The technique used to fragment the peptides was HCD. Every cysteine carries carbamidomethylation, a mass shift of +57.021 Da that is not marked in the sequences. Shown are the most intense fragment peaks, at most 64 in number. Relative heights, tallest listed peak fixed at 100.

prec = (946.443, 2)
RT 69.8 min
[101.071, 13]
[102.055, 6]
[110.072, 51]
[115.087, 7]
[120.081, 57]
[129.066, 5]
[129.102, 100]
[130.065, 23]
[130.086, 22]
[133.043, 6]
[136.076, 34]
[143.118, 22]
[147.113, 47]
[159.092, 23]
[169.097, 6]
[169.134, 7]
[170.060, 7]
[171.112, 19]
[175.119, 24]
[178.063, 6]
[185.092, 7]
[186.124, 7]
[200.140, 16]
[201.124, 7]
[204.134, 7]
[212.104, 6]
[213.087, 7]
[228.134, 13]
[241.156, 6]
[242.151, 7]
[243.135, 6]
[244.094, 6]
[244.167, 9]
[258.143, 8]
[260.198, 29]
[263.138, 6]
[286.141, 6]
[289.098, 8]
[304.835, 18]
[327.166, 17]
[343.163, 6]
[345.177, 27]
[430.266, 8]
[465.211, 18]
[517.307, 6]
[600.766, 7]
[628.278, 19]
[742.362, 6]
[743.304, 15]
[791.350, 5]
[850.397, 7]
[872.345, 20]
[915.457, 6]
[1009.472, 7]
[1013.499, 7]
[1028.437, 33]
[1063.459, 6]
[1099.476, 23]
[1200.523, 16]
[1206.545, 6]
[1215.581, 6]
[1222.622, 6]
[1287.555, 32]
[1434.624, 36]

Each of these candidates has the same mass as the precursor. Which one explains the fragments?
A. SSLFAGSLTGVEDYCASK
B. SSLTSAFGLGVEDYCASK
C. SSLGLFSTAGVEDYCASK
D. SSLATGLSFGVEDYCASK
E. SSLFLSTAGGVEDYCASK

C fits best. Matched b and y fragment ions: 6 for A, 6 for B, 12 for C, 6 for D and 6 for E.

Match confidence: 0.98
Peak identities:
ion	m/z
internal AG-28	101.071
imm E	102.055
imm F	120.081
internal AG	129.066
y1-18	129.102
y1-17	130.086
imm C(cam)	133.043
imm Y	136.076
internal LG-28	143.118
y1	147.113
internal LG	171.112
internal SL	201.124
internal AGV	228.134
internal SLG	258.143
internal GVE	286.141
b4-18	327.166
b4	345.177
y4	465.211
y11^2+	600.766
y5	628.278
y6	743.304
y16-18^2+	850.397
y7	872.345
y9	1028.437
y10	1099.476
y11	1200.523
y12	1287.555
y13	1434.624